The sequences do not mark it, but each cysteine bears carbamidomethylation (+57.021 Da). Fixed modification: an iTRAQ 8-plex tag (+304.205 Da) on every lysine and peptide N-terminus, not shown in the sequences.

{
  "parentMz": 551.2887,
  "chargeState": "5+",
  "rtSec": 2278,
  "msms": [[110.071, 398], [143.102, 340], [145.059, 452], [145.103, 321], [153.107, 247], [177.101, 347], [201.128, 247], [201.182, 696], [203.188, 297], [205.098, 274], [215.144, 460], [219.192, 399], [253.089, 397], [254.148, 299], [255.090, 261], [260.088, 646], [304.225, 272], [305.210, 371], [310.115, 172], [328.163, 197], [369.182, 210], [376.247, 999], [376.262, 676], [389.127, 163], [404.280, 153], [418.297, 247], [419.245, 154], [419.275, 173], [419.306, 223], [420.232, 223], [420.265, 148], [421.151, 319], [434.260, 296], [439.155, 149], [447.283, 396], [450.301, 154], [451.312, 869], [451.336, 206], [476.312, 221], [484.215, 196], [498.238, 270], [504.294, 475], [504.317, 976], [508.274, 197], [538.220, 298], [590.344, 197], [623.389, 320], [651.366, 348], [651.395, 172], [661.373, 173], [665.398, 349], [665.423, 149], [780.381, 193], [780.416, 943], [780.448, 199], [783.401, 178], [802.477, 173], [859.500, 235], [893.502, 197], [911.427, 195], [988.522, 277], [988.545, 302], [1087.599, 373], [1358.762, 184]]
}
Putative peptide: AAGFEISGDELGTIVEGHDVK
How sure: 99%
Next best: none
Modifications: only the fixed ones
Elemental formula: C107[13C]14H194N30[15N]2O40
Share of listed intensity explained: 43%
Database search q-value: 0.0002
Protein match: Calcium-transporting ATPase (Ahy_Scaffold1g106997, A0A444WU16)
Residues: 94-114
Organism: Arachis hypogaea
Order not shown by the fragments: S7-L11, G12-I14, D19-V20
Peak identities: {"immonium H": 110.071, "SGD internal": 260.088, "intact tag": 305.210, "GHD internal": 310.115, "b1": 376.247, "SGDE internal": 389.127, "a2": 419.306, "EGHD internal": 439.155, "b2": 447.283, "y1": 451.312, "a3": 476.312, "b3": 504.317, "a4": 623.389, "b4": 651.366, "y3": 665.423, "b5": 780.416, "y4": 802.477, "y5": 859.500, "b6": 893.502, "y6": 988.545, "y7": 1087.599, "y10": 1358.762}

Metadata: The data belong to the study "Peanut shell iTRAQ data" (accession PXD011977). Species: Arachis hypogaea. The proteins had been digested by trypsin. Measured on TripleTOF 5600.